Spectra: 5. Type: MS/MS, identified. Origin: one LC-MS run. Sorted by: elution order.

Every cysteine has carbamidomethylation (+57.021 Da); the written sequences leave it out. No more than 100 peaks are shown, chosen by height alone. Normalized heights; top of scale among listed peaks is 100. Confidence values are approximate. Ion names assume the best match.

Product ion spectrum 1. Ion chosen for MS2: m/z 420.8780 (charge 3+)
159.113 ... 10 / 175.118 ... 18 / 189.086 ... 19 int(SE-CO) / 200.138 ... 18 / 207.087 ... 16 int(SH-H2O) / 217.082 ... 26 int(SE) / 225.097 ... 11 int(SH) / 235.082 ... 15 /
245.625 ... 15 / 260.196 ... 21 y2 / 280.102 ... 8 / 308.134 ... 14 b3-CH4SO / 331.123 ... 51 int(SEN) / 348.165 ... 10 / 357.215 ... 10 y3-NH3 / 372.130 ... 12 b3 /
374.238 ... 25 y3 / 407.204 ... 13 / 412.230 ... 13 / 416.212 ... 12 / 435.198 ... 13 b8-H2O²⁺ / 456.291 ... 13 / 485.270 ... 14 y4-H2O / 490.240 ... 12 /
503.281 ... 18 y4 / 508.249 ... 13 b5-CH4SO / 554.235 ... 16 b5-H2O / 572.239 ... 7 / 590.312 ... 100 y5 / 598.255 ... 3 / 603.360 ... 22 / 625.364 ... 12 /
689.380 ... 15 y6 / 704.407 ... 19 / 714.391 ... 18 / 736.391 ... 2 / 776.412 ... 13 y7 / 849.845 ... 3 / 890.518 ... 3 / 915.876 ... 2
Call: M(ox)SHLSVSENIK (99%)
Calculated monoisotopic mass: 1259.6180 Da; Explained intensity: 62%; Backbone bonds with an ion: 7 of 10; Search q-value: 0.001; Taxon: Salmo salar; Observed mass: 1259.612 Da

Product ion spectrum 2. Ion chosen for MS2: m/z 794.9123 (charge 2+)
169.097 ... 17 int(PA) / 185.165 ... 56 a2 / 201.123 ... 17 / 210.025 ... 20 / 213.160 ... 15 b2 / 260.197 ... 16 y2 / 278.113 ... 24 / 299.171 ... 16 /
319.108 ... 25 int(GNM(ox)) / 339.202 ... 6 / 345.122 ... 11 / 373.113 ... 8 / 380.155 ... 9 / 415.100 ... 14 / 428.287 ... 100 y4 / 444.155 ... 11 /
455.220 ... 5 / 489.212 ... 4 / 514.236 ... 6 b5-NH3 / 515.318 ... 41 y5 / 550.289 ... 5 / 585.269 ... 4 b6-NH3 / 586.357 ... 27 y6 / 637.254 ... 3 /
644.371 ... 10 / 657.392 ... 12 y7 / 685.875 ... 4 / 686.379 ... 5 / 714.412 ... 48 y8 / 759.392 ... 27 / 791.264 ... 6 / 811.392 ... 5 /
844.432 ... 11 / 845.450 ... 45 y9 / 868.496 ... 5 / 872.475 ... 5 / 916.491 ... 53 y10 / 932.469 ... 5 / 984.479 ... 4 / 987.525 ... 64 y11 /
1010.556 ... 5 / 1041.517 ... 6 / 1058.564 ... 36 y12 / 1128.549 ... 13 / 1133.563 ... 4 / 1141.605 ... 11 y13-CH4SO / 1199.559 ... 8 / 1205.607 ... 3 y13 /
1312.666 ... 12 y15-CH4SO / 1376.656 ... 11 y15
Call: VIGNM(ox)AAAMGAASPALK (99%)
Calculated monoisotopic mass: 1587.8113 Da; Explained intensity: 69%; Backbone bonds with an ion: 12 of 16; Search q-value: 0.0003; Observed mass: 1587.810 Da

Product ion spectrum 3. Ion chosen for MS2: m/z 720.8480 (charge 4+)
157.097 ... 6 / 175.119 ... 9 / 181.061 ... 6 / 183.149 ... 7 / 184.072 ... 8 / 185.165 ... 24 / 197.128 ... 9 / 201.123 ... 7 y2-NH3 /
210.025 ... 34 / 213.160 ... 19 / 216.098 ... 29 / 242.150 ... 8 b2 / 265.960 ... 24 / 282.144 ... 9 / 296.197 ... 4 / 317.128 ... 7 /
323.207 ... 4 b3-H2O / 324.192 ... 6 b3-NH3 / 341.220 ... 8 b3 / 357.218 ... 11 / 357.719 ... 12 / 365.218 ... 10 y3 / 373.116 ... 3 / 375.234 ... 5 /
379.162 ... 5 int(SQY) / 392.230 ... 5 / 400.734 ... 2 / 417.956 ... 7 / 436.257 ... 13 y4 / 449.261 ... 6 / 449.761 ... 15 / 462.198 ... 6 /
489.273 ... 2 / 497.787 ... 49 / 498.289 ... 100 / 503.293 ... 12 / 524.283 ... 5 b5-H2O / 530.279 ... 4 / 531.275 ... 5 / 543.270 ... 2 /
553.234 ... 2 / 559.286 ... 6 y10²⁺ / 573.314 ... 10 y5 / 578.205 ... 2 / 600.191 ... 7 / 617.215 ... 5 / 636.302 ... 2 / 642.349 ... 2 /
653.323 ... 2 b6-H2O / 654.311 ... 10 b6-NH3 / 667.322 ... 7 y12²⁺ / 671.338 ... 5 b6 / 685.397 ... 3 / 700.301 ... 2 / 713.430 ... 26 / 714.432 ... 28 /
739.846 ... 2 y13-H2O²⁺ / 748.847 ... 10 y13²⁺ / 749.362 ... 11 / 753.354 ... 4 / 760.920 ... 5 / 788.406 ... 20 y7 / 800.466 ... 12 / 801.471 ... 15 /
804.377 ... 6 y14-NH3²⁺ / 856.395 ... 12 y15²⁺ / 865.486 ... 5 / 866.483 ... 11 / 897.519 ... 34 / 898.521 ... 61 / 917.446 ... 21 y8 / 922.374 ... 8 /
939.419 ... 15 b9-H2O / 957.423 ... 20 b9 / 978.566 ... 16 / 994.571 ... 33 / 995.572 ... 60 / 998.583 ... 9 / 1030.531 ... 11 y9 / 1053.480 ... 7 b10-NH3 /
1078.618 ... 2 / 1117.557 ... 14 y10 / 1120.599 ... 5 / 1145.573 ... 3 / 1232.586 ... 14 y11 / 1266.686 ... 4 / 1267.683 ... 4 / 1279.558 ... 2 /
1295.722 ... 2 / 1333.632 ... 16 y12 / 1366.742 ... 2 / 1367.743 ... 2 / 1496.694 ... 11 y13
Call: QLVSNENGDLVSQYTDSLESQHAFAK (99%)
Calculated monoisotopic mass: 2879.3573 Da; Explained intensity: 26%; Backbone bonds with an ion: 15 of 25; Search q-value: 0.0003; Taxon: Salmo salar; Observed mass: 2879.363 Da

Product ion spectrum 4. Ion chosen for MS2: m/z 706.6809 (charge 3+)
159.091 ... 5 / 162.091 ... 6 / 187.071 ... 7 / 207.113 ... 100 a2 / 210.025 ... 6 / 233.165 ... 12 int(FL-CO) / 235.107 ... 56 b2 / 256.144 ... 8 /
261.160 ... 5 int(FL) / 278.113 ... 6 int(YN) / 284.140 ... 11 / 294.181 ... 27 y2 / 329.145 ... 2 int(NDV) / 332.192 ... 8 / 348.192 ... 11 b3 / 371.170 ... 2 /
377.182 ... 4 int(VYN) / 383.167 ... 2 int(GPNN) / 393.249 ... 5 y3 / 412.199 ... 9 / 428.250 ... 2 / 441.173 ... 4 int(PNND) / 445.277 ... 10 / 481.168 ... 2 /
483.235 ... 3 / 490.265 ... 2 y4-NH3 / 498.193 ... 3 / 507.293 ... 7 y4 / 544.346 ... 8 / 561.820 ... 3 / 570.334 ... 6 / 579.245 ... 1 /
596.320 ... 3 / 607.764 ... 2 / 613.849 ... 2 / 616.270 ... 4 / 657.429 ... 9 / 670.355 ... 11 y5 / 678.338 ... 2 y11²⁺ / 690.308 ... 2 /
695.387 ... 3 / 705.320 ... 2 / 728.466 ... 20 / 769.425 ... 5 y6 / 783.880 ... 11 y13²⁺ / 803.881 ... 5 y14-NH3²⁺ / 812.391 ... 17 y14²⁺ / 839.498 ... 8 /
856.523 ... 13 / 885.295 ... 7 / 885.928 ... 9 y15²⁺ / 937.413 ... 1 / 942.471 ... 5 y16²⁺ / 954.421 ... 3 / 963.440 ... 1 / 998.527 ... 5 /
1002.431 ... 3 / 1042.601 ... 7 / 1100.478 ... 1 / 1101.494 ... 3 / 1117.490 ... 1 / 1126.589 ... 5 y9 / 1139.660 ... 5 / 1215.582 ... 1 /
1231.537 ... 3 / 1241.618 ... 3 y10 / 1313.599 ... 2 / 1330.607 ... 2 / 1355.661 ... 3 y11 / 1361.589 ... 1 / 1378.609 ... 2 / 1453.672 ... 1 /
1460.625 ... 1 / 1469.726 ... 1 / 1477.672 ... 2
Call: SFLFGPNNDKNDVYNVFK (99%)
Calculated monoisotopic mass: 2117.0218 Da; Explained intensity: 59%; Backbone bonds with an ion: 12 of 17; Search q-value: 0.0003; Taxon: Salmo salar; Observed mass: 2117.021 Da
Likely also present: GESPWQALVLNAK [z=2] - 187.071 is b2; 332.192 is y3; 445.277 is y4; 544.346 is y5; 657.429 is y6; 728.466 is y7; 856.523 is y8; 1042.601 is y9; 1139.660 is y10

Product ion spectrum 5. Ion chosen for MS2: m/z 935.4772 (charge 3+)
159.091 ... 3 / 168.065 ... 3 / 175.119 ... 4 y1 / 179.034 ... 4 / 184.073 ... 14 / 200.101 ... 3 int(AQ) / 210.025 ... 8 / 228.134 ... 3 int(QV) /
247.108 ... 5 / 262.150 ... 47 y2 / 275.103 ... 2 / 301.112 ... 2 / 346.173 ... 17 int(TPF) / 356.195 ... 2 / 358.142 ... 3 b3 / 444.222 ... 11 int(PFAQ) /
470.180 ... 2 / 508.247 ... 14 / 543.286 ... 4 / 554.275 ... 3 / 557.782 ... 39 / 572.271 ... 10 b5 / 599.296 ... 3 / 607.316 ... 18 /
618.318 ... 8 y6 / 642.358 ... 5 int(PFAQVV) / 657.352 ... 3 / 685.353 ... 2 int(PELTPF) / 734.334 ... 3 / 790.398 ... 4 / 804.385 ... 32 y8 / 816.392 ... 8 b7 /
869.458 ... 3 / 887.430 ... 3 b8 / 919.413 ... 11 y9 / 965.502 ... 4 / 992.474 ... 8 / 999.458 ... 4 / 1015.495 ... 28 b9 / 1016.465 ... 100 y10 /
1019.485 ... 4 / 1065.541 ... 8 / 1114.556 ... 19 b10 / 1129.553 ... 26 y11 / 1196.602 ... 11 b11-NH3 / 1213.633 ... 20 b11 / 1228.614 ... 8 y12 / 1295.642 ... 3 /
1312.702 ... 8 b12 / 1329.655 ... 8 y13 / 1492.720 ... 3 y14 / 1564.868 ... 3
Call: MPELTPFAQVVVYTVLPDGEAVADSR (95%)
Calculated monoisotopic mass: 2803.4102 Da; Explained intensity: 70%; Backbone bonds with an ion: 17 of 25; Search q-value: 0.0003; Taxon: Salmo salar; Observed mass: 2803.410 Da

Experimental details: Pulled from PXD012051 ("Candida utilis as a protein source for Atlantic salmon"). Sampled organism(s): Salmo salar. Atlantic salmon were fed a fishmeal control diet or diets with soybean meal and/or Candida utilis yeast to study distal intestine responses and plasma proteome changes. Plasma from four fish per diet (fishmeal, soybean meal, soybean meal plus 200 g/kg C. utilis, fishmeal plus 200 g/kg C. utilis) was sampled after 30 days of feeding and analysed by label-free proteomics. Recorded for this sample: material: blood plasma. The peptides result from digestion with trypsin. Acquisition was done on Q Exactive.